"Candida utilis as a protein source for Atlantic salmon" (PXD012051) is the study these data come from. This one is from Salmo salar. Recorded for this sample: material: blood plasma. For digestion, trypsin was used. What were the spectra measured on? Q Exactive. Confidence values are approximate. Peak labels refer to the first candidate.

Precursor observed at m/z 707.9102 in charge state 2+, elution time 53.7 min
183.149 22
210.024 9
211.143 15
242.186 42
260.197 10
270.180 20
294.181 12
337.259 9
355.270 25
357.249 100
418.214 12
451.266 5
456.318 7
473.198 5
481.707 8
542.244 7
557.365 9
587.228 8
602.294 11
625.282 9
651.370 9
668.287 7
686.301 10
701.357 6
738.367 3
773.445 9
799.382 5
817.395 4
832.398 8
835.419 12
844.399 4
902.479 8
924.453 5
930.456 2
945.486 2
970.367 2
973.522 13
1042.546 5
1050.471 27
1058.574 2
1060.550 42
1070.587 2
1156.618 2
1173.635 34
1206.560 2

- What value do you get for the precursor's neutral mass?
  From (m/z − 1.00728) × 2 we get 1413.806 Da.

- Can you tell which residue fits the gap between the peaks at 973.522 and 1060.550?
  With a residue mass of 87.032, serine (S) matches the gap of 87.028.

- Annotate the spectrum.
  260.197 y2 +LK, 357.249 y3 +P, 456.318 y4 +V, 557.365 y5 +T, 773.445 y7 +TD, 902.479 y8 +E, 973.522 y9 +A, 1060.550 y10 +S, 1173.635 y11 +I, 651.370 y12(2+) +K, 242.186 b2 +LK, 355.270 b3 +I, 1058.574 b10, 1042.546 y10-H2O, 1156.618 y11-NH3, 337.259 b3-H2O, 183.149 internal PL-CO, 211.143 internal PL

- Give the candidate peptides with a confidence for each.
  #1 LKISAETDTVPLK	very strong